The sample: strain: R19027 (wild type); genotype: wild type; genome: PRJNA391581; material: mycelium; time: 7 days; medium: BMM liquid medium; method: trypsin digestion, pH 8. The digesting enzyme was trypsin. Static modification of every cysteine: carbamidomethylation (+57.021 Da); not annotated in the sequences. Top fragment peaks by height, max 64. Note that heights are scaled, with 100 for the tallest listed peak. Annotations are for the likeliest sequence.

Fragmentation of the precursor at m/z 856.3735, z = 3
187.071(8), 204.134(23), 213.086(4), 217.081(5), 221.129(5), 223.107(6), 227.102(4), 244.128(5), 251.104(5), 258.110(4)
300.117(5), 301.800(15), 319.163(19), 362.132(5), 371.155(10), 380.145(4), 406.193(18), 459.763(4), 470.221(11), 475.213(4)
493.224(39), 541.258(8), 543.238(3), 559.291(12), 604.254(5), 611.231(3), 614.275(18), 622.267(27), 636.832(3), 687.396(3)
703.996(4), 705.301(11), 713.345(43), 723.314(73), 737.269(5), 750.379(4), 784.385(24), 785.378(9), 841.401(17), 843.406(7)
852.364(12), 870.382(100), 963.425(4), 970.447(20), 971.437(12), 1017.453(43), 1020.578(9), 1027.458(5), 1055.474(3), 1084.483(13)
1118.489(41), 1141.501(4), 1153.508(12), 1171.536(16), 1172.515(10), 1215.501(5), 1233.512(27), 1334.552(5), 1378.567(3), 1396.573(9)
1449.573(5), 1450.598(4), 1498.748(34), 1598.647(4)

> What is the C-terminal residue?
That is lysine (K).

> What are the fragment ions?
204.13 y2, 319.16 y3, 406.19 y4, 493.22 y5, 622.27 y6, 723.31 y7, 870.38 y8, 1017.45 y9, 1118.49 y10, 1233.51 y11, 1396.57 y12, 244.13 b2, 543.24 b5, 614.28 b6, 713.35 b7, 784.39 b8, 841.40 b9, 970.45 b10, 1027.46 b11, 1084.48 b12, 1171.54 b13, 475.21 y5-H2O, 604.25 y6-H2O, 705.30 y7-H2O, 852.36 y8-H2O, 1215.50 y11-H2O, 1378.57 y12-H2O, 227.10 b2-NH3, 1153.51 b13-H2O, 187.07 GE internal, 213.09 DP internal, 217.08 DT internal, 223.11 SY-CO internal, 251.10 SY internal, 258.11 AGE internal, 300.12 PDS internal, 362.13 YDT-H2O internal, 371.16 PDSA internal, 380.15 YDT internal, 470.22 PDSAV internal, 541.26 PDSAVA internal

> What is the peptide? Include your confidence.
  KDPDSAVAGEGGSYDTFFTESSN[+0.9840]GK, very high, 99%

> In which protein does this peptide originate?
Tubulin alpha chain (SMACR_04628, A0A8S9A4Y9), residues 37 to 61.